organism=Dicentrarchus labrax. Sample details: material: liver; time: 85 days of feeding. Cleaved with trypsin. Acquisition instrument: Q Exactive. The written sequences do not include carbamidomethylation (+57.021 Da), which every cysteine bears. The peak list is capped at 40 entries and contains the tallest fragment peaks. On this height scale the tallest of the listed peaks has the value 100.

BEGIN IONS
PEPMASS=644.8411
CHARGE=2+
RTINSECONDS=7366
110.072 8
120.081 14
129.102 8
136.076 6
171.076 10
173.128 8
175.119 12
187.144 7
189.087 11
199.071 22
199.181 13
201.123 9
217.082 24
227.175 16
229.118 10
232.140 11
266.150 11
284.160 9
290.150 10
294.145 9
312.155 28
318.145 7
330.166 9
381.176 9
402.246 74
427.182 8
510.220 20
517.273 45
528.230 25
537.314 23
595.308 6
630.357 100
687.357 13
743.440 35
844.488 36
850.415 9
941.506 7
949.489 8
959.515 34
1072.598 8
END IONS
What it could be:
1. ESLDTILDGLGR, very strong
Chemical formula: C54H93N15O21
Mass error: +0.5 ppm
Share of listed intensity explained: 75%
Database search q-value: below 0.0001
Protein match: COMM domain-containing protein (commd9, A0A8P4K4G7)
Residues: 171-182
Protein's organism: Dicentrarchus labrax
Interpreted peaks: y1 (175.119), y2 (232.140), y4 (402.246), y5 (517.273), y6 (630.357), y7 (743.440), y8 (844.488), y9 (959.515), y10 (1072.598), b2 (217.082), b3 (330.166), y9-H2O (941.506), b2-H2O (199.071), b3-H2O (312.155), b4-H2O (427.182), b5-H2O (528.230), a2 (189.087), int SL-CO (173.128), int IL-CO (199.181), int SL (201.123), int IL (227.175), int LD (229.118)